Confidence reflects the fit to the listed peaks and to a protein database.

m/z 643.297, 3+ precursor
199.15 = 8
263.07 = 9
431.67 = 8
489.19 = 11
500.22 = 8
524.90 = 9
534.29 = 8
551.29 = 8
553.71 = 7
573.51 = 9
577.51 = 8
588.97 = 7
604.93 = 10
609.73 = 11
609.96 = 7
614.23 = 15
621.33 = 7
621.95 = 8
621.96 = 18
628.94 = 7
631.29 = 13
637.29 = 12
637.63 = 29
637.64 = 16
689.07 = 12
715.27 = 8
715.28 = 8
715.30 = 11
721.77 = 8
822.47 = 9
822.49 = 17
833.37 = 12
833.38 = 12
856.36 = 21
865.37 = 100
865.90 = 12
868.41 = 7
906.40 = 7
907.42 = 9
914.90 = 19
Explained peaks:
865.37	y14++
637.63	p-NH3+++
856.36	y14-H2O++
914.90	y15++
621.96	p-CH4SO+++
822.49	b7
614.23	y5
637.29	p-H2O+++
833.38	y14-CH4SO++
489.19	y8++
263.07	internal DM[Oxidation]
715.28	y6
721.77	y12-H2O++
431.67	y7++
553.71	y9++
906.40	y15-NH3++
Shortlist: {"VVIRPQEEDM[Oxidation]TDDLDH": "90%"}
Elemental formula: C79H126N22O32S | Calculated mass: 1926.8629 Da | Intensity explained: 57% | Source protein: Glycine N-acyltransferase-like protein Keg1 (Keg1, Q9DCY0) | Order taken from the database: I3-E7, D12-H16

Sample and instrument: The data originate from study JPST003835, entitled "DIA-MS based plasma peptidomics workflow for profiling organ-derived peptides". The origin of the sample is Mus musculus. Sample details: material: liver; extract: endogenous peptide extract. Protease digestion: not performed. MS used: timsTOF HT.